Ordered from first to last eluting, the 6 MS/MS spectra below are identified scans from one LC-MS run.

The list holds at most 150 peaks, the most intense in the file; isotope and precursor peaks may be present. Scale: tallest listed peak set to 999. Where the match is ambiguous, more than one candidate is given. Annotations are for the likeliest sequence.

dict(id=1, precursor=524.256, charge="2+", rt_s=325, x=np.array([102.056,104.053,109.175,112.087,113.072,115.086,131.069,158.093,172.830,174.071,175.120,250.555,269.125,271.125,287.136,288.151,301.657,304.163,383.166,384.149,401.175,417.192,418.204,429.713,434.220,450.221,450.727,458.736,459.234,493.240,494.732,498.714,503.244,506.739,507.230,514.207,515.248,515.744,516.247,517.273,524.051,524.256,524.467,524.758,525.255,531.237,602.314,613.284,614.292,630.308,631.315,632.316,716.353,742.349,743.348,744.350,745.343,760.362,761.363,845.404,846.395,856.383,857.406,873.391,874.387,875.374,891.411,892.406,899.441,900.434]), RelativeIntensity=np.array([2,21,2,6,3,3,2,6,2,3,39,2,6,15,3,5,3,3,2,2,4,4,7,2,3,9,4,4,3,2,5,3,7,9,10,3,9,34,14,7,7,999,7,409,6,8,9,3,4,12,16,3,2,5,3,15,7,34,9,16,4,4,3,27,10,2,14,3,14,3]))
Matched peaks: 175.120 = y1, 304.163 = y2, 418.204 = y3, 517.273 = y4, 631.315 = y5, 760.362 = y6, 458.736 = y7²⁺, 288.151 = b2, 417.192 = b3, 531.237 = b4, 630.308 = b5, 744.350 = b6, 873.391 = b7, 158.093 = y1-NH3, 287.136 = y2-NH3, 401.175 = y3-NH3, 614.292 = y5-NH3, 742.349 = y6-H2O, 899.441 = y7-NH3, 450.221 = y7-NH3²⁺, 271.125 = b2-NH3, 514.207 = b4-NH3, 613.284 = b5-NH3, 503.244 = a4, 602.314 = a5, 716.353 = a6, 845.404 = a7, 515.248 = prec-H2O²⁺, 515.744 = prec-NH3²⁺, 524.256 = prec²⁺, 102.056 = imm E, 104.053 = imm M, 112.087 = imm R-NH3, 450.727 = y7-NH3²⁺ isotope, 459.234 = y7²⁺ isotope, 516.247 = prec-NH3²⁺ isotope, 524.758 = prec²⁺ isotope, 525.255 = prec²⁺ 2nd isotope, 632.316 = y5 isotope, 743.348 = y6-H2O isotope, 761.363 = y6 isotope, 874.387 = b7 isotope
Peptide: MRENVNER - 99%
Elemental formula: C40H70N16O15S
Calculated mass: 1046.4927 Da
Bond coverage: 7 of 7
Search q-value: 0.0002

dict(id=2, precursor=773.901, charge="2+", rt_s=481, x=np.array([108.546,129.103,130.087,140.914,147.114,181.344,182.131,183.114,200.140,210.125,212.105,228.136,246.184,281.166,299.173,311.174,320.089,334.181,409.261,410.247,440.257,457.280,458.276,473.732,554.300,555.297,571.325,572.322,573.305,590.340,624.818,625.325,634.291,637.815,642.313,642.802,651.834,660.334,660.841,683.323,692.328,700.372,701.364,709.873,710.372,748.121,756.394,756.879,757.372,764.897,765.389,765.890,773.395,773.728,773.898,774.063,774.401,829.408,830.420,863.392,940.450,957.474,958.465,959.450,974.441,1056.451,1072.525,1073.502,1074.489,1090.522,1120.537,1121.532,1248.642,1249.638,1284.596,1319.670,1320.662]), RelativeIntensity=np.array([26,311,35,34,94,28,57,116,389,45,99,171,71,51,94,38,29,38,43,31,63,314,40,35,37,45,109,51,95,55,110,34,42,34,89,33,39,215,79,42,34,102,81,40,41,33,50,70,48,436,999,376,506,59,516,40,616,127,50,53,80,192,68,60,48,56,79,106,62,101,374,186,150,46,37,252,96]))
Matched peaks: 147.114 = y1, 246.184 = y2, 457.280 = y4, 571.325 = y5, 700.372 = y6, 829.408 = y7, 957.474 = y8, 1120.537 = y9, 1248.642 = y10, 624.818 = y10²⁺, 1319.670 = y11, 660.334 = y11²⁺, 709.873 = y12²⁺, 228.136 = b2, 299.173 = b3, 590.340 = b5, 1090.522 = b9, 129.103 = y1-H2O, 130.087 = y1-NH3, 440.257 = y4-NH3, 554.300 = y5-NH3, 940.450 = y8-NH3, 651.834 = y11-NH3²⁺, 210.125 = b2-H2O, 281.166 = b3-H2O, 409.261 = b4-H2O, 410.247 = b4-NH3, 573.305 = b5-NH3, 701.364 = b6-NH3, 958.465 = b8-H2O, 959.450 = b8-NH3, 1072.525 = b9-H2O, 1073.502 = b9-NH3, 1284.596 = b11-NH3, 642.313 = b11-H2O²⁺, 642.802 = b11-NH3²⁺, 692.328 = b12-NH3²⁺, 200.140 = a2, 764.897 = prec-H2O²⁺, 765.389 = prec-NH3²⁺, 773.898 = prec²⁺, 212.105 = internal NP, 311.174 = internal PNV, 625.325 = y10²⁺ isotope, 660.841 = y11²⁺ isotope, 710.372 = y12²⁺ isotope, 765.890 = prec-NH3²⁺ isotope, 774.401 = prec²⁺ isotope, 1121.532 = y9 isotope, 1249.638 = y10 isotope
Peptide: QVAKYQEENPNVK - 99%
Elemental formula: C67H107N19O23
Calculated mass: 1545.7787 Da
Bond coverage: 11 of 12
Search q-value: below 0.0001

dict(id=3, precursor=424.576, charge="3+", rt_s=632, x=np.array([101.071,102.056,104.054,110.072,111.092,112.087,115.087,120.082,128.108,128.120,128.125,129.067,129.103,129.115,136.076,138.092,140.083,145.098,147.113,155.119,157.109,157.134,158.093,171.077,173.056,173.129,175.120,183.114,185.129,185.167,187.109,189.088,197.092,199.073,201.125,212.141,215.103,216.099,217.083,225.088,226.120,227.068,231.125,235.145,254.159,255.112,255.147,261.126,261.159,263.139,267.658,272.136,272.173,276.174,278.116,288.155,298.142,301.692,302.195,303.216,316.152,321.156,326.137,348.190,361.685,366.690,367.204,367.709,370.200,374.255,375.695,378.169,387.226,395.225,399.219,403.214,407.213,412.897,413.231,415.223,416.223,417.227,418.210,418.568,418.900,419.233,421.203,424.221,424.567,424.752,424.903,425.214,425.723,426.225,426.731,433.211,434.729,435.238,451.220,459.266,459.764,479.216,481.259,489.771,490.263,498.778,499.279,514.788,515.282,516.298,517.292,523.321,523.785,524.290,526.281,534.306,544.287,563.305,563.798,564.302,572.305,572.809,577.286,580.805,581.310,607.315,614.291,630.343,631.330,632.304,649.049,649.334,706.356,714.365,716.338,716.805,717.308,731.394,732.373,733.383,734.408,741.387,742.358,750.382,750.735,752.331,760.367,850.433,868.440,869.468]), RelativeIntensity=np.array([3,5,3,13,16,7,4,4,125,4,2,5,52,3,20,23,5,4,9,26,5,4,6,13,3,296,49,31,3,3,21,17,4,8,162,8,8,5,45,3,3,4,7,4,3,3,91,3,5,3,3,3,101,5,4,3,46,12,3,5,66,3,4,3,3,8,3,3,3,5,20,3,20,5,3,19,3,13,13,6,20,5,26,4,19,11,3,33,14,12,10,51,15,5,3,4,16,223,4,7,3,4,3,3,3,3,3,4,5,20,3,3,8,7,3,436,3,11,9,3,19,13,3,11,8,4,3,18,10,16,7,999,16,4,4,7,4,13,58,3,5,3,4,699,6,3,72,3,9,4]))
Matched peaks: 175.120 = y1, 272.173 = y2, 403.214 = y3, 516.298 = y4, 630.343 = y5, 731.394 = y6, 434.729 = y7²⁺, 498.778 = y8²⁺, 572.305 = y9²⁺, 276.174 = b2, 157.109 = y1-H2O, 158.093 = y1-NH3, 255.147 = y2-NH3, 714.365 = y6-NH3, 850.433 = y7-H2O, 489.771 = y8-H2O²⁺, 490.263 = y8-NH3²⁺, 563.305 = y9-H2O²⁺, 563.798 = y9-NH3²⁺, 523.321 = b4-H2O, 370.200 = b6-NH3²⁺, 418.568 = prec-H2O³⁺, 418.900 = prec-NH3³⁺, 104.054 = imm M, 110.072 = imm H, 112.087 = imm R-NH3, 120.082 = imm F, 129.115 = imm R, 419.233 = prec-NH3³⁺ isotope, 499.279 = y8²⁺ isotope, 564.302 = y9-NH3²⁺ isotope, 572.809 = y9²⁺ isotope
Peptide: KFKHTNIMPR - 90%
Elemental formula: C57H94N18O13S
Calculated mass: 1270.6968 Da
Bond coverage: 9 of 9
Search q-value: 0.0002
Probably mixed in: VTDVYPR (2+, m/z 425.23): 201.125 = b2, 316.152 = b3, 415.223 = b4, 435.238 = y3, 534.306 = y4, 649.334 = y5, 750.382 = y6

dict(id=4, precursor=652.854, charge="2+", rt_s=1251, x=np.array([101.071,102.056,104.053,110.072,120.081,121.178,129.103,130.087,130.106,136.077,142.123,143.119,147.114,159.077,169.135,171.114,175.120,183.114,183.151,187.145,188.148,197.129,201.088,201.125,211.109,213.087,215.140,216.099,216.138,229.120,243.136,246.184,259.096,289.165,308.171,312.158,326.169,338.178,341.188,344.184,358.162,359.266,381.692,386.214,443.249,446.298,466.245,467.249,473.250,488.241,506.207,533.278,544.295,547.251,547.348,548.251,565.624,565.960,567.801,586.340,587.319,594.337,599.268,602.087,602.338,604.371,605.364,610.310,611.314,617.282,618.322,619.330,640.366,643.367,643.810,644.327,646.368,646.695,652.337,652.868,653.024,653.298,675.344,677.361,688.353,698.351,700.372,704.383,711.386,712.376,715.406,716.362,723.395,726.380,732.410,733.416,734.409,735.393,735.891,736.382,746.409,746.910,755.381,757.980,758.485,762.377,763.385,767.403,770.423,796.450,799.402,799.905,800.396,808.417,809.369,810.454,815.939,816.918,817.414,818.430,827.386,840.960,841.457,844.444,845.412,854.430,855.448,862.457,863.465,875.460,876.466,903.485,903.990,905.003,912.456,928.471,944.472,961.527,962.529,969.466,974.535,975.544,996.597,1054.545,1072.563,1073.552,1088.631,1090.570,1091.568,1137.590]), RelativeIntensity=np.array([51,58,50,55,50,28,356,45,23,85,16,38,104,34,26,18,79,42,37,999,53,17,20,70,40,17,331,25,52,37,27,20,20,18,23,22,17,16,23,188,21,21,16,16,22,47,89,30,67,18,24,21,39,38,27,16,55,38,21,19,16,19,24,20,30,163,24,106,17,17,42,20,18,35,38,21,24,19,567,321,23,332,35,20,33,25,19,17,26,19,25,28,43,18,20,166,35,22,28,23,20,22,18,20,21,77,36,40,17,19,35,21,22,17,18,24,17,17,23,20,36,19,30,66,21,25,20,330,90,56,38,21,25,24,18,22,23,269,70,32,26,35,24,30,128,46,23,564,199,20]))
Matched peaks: 147.114 = y1, 246.184 = y2, 359.266 = y3, 446.298 = y4, 547.348 = y5, 604.371 = y6, 733.416 = y7, 862.457 = y8, 961.527 = y9, 1090.570 = y10, 215.140 = b2, 344.184 = b3, 443.249 = b4, 129.103 = y1-H2O, 130.087 = y1-NH3, 715.406 = y7-H2O, 844.444 = y8-H2O, 1072.563 = y10-H2O, 1073.552 = y10-NH3, 197.129 = b2-H2O, 187.145 = a2, 159.077 = internal GT, 183.114 = internal SL-H2O, 201.125 = internal SL, 211.109 = internal EV-H2O, 229.120 = internal EV, 243.136 = internal IE, 259.096 = internal EE, 358.162 = internal EVE, 102.056 = imm E, 130.106 = y1-H2O isotope, 188.148 = a2 isotope, 863.465 = y8 isotope, 962.529 = y9 isotope, 1091.568 = y10 isotope
Peptide: TIEVEEGTSLVK - 99%
Elemental formula: C56H97N13O22
Calculated mass: 1303.6871 Da
Bond coverage: 10 of 11
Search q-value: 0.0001
Probably mixed in: FGMDMIHSPNR (2+, m/z 652.80): 175.120 = y1, 289.165 = y2, 386.214 = y3, 473.250 = y4, 610.310 = y5, 723.395 = y6, 854.430 = y7, 969.466 = y8

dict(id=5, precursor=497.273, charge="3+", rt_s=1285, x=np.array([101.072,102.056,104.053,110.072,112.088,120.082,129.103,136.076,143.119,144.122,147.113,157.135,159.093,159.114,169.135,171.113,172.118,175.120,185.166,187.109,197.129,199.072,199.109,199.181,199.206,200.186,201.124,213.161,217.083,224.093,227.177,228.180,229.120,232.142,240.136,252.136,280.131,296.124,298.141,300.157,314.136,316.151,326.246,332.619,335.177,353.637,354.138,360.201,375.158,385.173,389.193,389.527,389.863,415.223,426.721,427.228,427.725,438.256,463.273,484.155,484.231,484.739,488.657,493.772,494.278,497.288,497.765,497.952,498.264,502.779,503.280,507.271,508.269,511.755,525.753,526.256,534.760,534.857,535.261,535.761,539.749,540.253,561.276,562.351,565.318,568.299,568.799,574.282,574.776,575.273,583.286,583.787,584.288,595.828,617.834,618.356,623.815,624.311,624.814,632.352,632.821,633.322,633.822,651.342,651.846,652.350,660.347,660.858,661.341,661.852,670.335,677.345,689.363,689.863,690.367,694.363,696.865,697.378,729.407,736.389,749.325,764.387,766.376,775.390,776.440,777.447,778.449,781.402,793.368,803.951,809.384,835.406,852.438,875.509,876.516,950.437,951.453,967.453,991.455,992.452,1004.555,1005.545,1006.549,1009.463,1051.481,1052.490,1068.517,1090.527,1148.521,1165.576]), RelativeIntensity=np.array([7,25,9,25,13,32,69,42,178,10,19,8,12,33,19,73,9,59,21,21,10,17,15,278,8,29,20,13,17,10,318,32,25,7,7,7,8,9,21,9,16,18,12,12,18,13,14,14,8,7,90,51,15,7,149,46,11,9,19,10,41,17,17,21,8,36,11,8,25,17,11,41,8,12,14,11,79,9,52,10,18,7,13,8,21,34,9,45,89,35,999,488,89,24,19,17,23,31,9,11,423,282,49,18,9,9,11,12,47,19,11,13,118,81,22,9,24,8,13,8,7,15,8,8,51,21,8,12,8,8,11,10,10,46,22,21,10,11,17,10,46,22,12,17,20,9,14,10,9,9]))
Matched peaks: 147.113 = y1, 335.177 = y3, 463.273 = y4, 232.142 = y4²⁺, 562.351 = y5, 776.440 = y7, 875.509 = y8, 438.256 = y8²⁺, 1004.555 = y9, 502.779 = y9²⁺, 595.828 = y11²⁺, 660.347 = y12²⁺, 171.113 = b2, 300.157 = b3, 129.103 = y1-H2O, 493.772 = y9-H2O²⁺, 651.342 = y12-H2O²⁺, 143.119 = a2, 102.056 = imm E, 104.053 = imm M, 144.122 = a2 isotope, 172.118 = b2 isotope, 494.278 = y9-H2O²⁺ isotope, 503.280 = y9²⁺ isotope, 651.846 = y12-H2O²⁺ isotope, 652.350 = y12-H2O²⁺ 2nd isotope, 777.447 = y7 isotope, 778.449 = y7 2nd isotope, 876.516 = y8 isotope
Peptide: AVESVEVDVVKGMK - 90%
Elemental formula: C64H112N16O22S
Calculated mass: 1488.7858 Da
Bond coverage: 9 of 13
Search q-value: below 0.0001
Probably mixed in: ILVPTDASEFSRR (3+, m/z 497.61): 175.120 = y1, 227.177 = b2, 326.246 = b3, 694.363 = y5, 781.402 = y6, 852.438 = y7, 1068.517 = y9

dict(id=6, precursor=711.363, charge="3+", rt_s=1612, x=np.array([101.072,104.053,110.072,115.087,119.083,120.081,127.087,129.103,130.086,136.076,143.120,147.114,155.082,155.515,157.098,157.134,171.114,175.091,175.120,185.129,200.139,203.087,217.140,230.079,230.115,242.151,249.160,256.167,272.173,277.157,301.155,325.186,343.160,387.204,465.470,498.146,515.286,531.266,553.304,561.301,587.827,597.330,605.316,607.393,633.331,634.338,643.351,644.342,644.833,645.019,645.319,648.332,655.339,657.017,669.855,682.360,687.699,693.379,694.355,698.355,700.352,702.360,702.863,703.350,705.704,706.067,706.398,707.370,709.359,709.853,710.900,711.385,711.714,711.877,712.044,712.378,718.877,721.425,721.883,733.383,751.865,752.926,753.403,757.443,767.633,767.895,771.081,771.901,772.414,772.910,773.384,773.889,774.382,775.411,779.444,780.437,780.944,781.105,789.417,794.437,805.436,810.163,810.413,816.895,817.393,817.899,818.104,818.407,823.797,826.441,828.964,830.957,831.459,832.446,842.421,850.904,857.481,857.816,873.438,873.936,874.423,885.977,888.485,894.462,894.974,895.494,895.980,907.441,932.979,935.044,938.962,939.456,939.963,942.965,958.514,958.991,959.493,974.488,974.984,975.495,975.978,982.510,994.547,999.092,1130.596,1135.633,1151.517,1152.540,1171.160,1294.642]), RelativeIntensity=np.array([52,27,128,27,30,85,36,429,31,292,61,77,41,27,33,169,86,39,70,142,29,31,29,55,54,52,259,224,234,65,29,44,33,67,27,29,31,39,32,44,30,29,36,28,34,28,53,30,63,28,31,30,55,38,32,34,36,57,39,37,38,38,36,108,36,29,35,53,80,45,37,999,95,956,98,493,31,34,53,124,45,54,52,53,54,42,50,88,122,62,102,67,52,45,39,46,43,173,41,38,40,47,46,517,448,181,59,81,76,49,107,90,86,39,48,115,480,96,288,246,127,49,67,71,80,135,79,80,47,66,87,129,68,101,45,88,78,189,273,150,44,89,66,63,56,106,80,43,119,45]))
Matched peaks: 175.120 = y1, 531.266 = y10²⁺, 644.833 = y12²⁺, 709.359 = y13²⁺, 773.384 = y14²⁺, 816.895 = y15²⁺, 873.438 = y16²⁺, 938.962 = y17²⁺, 974.488 = y18²⁺, 185.129 = b2, 256.167 = b3, 387.204 = b4, 700.352 = y13-H2O²⁺, 698.355 = b7-NH3, 157.134 = a2, 101.072 = imm Q, 104.053 = imm M, 773.889 = y14²⁺ isotope, 817.393 = y15²⁺ isotope, 817.899 = y15²⁺ 2nd isotope, 818.407 = y15²⁺ 3rd isotope, 873.936 = y16²⁺ isotope, 939.456 = y17²⁺ isotope, 939.963 = y17²⁺ 2nd isotope, 974.984 = y18²⁺ isotope, 975.495 = y18²⁺ 2nd isotope
Peptide: ALAMLSQENLVAGDEMRGAR - 90%
Elemental formula: C87H150N28O30S2
Calculated mass: 2131.0514 Da
Bond coverage: 9 of 19
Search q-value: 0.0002

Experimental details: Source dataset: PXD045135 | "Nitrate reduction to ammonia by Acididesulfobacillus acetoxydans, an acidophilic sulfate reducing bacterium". Taxonomy: Acididesulfobacillus acetoxydans. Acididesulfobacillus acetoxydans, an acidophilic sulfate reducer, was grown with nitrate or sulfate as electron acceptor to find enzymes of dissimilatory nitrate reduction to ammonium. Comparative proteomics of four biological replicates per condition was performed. Sample conditions: strain: DSM 29876; material: cells; medium: anoxic basal medium with glycerol and yeast extract; time: mid-exponential phase; treatment: sulfate as electron acceptor (20 mM sulfate). enzyme=trypsin. Acquired on Orbitrap Exploris 480 with HCD.